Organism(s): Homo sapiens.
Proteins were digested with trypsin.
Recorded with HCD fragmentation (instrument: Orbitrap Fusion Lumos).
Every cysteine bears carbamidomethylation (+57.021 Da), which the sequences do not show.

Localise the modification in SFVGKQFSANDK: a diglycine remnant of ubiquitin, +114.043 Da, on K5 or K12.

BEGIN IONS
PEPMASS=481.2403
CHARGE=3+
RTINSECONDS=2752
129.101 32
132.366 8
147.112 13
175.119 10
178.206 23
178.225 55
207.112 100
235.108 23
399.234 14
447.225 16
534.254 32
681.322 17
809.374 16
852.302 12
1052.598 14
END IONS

The modification lies on K5, hence SFVGK(+114.04)QFSANDK. A fit to y5 at 534.254, y6 at 681.322 and y7 at 809.374 is obtained with K5 and not with K12.

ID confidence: 0.99
Fragment ions:
y1: 147.11
y4: 447.23
y5: 534.25
y6: 681.32
y7: 809.37
b2: 235.11
y1-H2O: 129.10
a2: 207.11
int(VGK(+114.04)): 399.23